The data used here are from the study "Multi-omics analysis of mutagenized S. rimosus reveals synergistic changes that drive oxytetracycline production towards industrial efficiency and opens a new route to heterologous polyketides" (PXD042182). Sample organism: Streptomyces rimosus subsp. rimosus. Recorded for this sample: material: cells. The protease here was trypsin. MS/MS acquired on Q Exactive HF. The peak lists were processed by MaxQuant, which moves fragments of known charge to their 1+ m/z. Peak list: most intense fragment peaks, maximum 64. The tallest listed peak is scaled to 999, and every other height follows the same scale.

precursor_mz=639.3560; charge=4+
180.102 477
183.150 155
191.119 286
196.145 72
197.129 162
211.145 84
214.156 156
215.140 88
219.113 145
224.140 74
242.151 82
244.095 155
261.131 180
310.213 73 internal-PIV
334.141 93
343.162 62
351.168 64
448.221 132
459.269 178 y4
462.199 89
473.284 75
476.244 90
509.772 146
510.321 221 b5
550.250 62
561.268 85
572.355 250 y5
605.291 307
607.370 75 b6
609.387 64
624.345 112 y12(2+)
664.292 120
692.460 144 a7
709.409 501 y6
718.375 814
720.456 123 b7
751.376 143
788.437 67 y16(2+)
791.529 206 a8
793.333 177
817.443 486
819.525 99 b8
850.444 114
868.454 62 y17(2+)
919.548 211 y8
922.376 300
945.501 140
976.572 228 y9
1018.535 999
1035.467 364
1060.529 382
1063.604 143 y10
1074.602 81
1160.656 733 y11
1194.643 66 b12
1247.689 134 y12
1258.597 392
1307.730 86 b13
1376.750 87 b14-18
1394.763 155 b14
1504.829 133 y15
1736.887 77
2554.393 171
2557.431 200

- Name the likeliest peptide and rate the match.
  RAPGKPIVC(+57.02)ASGLSPSGPIHLGNLR
ID confidence: almost certain

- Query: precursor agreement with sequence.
  We calculate m/z 639.3563, so the error is -0.5 ppm.

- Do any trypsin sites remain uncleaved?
  The count is 1, after R1.

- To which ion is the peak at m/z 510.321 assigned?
  Ion: b5. m/z: 510.321. Corresponds to the first 5 residues (RAPGK), charge 1+.

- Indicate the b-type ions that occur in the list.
  b5, b6, b7, b8, b12, b13 and b14.